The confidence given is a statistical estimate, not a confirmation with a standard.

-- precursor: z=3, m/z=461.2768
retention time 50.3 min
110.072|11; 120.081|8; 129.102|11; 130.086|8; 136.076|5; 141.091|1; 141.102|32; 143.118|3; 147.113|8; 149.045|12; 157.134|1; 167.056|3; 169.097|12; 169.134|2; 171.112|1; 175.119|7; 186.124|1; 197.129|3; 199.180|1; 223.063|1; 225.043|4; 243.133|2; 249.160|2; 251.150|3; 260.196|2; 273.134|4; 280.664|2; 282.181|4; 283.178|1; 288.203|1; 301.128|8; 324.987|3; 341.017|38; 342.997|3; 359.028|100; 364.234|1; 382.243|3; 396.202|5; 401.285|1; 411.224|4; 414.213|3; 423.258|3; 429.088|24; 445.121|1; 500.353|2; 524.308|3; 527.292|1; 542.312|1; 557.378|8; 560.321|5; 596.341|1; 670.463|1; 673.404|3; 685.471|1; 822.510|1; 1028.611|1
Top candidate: (cam)-KPALELLHYLK - medium, 70% or K(cam)PALELLHYLK - very low, 20%
Same sequence; the site is what is uncertain.
Protein match: Small ribosomal subunit protein mS29 (DAP3, P51398)
Location: 103-113
Neutral mass: 1380.809 Da
Explained peaks (top candidate):
110.072: imm. H
129.102: y1-H2O
130.086: y1-NH3
136.076: imm. Y
147.113: y1
169.097: b3-NH3(2+)
186.124: b1
260.196: y2
280.664: y4(2+)
283.178: b2
423.258: y3
542.312: y4-H2O
560.321: y4
596.341: b5
673.404: y5
822.510: b7
1028.611: y8

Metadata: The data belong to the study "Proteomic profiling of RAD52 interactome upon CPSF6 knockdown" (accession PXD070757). Sample species: Homo sapiens. Recorded for this sample: strain: HEK293T; material: cells; genotype: control shRNA; treatment: RAD52-FLAG bait; extract: anti-FLAG immunoprecipitation. Proteins were proteolysed with trypsin. Instrument and fragmentation method: Q Exactive, HCD.